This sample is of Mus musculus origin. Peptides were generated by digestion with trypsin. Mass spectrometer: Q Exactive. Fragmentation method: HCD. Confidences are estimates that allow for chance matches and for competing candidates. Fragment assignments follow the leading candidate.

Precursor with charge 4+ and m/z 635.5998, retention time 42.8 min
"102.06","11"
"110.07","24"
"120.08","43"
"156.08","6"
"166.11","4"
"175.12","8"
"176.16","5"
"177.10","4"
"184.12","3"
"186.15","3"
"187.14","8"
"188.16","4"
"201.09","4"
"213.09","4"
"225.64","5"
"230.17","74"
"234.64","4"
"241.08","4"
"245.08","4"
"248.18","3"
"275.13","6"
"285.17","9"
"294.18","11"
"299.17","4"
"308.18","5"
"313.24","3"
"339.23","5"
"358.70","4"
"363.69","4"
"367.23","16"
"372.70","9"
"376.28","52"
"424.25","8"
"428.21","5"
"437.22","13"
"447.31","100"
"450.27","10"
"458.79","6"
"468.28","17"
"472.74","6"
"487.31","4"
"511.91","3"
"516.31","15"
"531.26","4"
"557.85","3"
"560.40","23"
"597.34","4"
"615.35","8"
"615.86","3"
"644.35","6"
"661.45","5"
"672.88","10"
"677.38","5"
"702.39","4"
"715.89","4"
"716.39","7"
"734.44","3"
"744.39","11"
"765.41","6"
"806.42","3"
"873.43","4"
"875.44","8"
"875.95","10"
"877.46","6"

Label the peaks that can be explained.
376.28: y1+, 447.31: y2+, 560.40: y3+, 661.45: y4+, 367.23: b1+, 184.12: b1++, 468.28: b2+, 234.64: b2++, 615.35: b3+, 308.18: b3++, 744.39: b4+, 372.70: b4++, 873.43: b5+, 437.22: b5++, 472.74: b6++, 715.89: b8++, 875.44: b11++, 450.27: b2-H2O+, 225.64: b2-H2O++, 597.34: b3-H2O+, 299.17: b3-H2O++, 363.69: b4-H2O++, 428.21: b5-H2O++, 339.23: a1+, 716.39: a4+, 201.09: internal EA, 245.08: internal DE, 487.31: internal EK[TMT6plex], 677.38: internal K[TMT6plex]GFD, 102.06: Imm-E, 110.07: Imm-H, 120.08: Imm-F, 230.17: cleaved tag, 875.95: b11++ isotope

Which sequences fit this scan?
[TMT6plex]-HTFEEAEK[TMT6plex]GFDETLAK[TMT6plex]
Chance of being right: 99%
Alternatives: nothing close

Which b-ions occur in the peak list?
b1, b2, b3, b4, b5, b6, b8 and b11.

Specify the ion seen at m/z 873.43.
Assignment for m/z 873.43: b5+, i.e. the first 5 residues (HTFEE), charge 1+.

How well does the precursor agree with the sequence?
The theoretical value, m/z 635.5966, yields a relative error of +5.0 ppm.